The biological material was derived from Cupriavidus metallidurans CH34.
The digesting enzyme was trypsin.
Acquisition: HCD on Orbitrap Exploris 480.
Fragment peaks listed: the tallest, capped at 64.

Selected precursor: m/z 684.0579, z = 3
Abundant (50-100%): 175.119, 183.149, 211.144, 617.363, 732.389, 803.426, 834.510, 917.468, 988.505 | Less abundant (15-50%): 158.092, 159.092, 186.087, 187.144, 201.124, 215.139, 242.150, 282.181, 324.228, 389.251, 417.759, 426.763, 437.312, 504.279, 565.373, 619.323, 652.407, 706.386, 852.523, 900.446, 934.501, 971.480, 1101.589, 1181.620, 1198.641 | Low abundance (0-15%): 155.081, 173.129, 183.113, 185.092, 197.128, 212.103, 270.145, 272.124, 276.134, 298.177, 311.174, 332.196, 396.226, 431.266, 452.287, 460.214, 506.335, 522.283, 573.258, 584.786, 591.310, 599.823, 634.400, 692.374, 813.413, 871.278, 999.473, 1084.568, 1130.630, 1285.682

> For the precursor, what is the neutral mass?
2049.152 Da [(m/z − 1.00728) × 3].

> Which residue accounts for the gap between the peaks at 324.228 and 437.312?
Observed difference: 113.084. Matching residue: leucine or isoleucine (L/I). Residue mass: 113.084.

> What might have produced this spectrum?
PLILQSLSPLANADLDTLR
ID confidence: 99%
Runners-up: none

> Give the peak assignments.
175.12 = y1 | 389.25 = y3 | 504.28 = y4 | 617.36 = y5 | 732.39 = y6 | 803.43 = y7 | 917.47 = y8 | 988.51 = y9 | 1101.59 = y10 | 1198.64 = y11 | 599.82 = y11^2 | 1285.68 = y12 | 211.14 = b2 | 324.23 = b3 | 437.31 = b4 | 565.37 = b5 | 652.41 = b6 | 852.52 = b8 | 158.09 = y1-NH3 | 900.45 = y8-NH3 | 971.48 = y9-NH3 | 1084.57 = y10-NH3 | 1181.62 = y11-NH3 | 591.31 = y11-NH3^2 | 834.51 = b8-H2O | 183.15 = a2 | 173.13 = int. SL-CO | 183.11 = int. SL-H2O | 185.09 = int. SP | 186.09 = int. AN | 187.14 = int. TL-CO | 197.13 = int. TL-H2O | 201.12 = int. SL | 215.14 = int. TL | 242.15 = int. LQ | 282.18 = int. PLA | 298.18 = int. LSP | 396.23 = int. PLAN